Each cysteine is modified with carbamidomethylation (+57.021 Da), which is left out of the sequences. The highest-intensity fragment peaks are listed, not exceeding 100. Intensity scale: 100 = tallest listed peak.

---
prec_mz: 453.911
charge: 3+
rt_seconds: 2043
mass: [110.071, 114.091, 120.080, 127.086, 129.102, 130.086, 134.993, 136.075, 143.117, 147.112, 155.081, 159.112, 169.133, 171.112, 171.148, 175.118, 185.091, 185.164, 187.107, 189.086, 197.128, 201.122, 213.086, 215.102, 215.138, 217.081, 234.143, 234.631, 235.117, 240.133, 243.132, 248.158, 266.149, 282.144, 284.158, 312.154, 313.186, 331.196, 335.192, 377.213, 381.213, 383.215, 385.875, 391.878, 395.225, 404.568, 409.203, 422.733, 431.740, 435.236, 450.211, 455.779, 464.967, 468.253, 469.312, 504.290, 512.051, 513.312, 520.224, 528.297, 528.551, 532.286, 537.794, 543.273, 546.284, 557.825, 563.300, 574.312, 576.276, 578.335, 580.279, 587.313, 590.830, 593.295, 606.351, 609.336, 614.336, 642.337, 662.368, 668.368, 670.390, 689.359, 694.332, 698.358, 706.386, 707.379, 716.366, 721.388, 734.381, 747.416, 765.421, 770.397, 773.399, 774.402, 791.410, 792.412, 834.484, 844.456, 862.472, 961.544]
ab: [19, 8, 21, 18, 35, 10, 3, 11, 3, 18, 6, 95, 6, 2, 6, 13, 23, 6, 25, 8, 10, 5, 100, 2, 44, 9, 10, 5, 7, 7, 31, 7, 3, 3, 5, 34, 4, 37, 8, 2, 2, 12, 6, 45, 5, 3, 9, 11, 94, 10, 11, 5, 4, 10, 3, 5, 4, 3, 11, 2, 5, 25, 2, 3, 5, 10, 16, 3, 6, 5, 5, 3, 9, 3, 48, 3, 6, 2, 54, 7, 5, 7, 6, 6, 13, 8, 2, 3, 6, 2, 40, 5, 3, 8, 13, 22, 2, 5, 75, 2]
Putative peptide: SVPDVPPSIHPSK (confident, 99%)
Monoisotopic mass: 1358.7194 Da | Matched intensity: 47% | Cleavages seen: 10 of 12 | Neutral mass: 1358.711 Da | Residues whose order the peaks leave open: S1-V2, S8-I9
Peak annotations: immonium H (110.07), y1-H2O (129.10), y1-NH3 (130.09), y1 (147.11), a2 (159.11), b2 (187.11), y2 (234.14), y4^2 (234.63), b3-H2O (266.15), int PPS (282.14), b3 (284.16), int VPD (312.15), y3-H2O (313.19), y3 (331.20), int VPPS (381.21), y7^2 (383.22), y11^3 (391.88), int PPSI (395.23), int PDVP (409.20), y8-H2O^2 (422.73), y8^2 (431.74), y4 (468.25), int PPSIH (532.29), y11^2 (587.31), y6 (668.37), y7-H2O (747.42), y7 (765.42), y8-H2O (844.46), y8 (862.47), y9 (961.54)

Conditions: The sample originates from Homo sapiens. Acquired with HCD fragmentation.